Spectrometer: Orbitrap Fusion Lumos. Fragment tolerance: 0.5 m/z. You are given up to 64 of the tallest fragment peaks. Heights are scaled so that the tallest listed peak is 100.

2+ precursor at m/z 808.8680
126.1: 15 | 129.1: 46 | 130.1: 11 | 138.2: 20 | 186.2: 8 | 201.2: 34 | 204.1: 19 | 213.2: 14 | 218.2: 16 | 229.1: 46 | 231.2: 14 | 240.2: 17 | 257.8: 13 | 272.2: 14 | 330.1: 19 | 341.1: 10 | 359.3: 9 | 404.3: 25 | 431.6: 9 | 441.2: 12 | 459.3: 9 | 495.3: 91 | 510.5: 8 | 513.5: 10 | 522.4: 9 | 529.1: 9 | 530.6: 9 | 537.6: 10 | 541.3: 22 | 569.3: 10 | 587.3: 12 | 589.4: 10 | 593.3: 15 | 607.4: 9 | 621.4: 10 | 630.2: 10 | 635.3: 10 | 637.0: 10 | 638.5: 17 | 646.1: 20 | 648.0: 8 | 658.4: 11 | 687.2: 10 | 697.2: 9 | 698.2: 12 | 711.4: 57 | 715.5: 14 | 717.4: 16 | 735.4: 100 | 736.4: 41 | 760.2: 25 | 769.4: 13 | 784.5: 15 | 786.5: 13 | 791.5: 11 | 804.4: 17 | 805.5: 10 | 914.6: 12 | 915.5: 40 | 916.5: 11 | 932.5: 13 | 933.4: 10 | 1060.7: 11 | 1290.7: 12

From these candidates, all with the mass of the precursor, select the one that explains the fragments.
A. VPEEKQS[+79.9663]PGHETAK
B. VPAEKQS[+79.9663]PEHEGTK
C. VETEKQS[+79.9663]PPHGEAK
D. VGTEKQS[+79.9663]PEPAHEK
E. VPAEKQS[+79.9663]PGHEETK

C. Matched b and y ions stand at 4 for A, 2 for B, 13 for C, 3 for D and 2 for E.

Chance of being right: 0.99
Annotated peaks: 129.1 [y1-H2O], 201.2 [a2], 218.2 [y2], 229.1 [b2], 330.1 [b3], 404.3 [y4], 441.2 [b4-H2O], 459.3 [b4], 541.3 [y5], 569.3 [b5-H2O], 587.3 [b5], 621.4 [y6-NH3], 638.5 [y6], 646.1 [y12-H3PO4^2], 715.5 [b6], 717.4 [y7-H2O], 735.4 [y7], 736.4 [y7 13C], 760.2 [precursor-H3PO4^2], 784.5 [b7-H3PO4], 804.4 [y8-H3PO4], 805.5 [y8-H3PO4 13C], 932.5 [y9-H3PO4], 1060.7 [y10-H3PO4], 1290.7 [y12-H3PO4]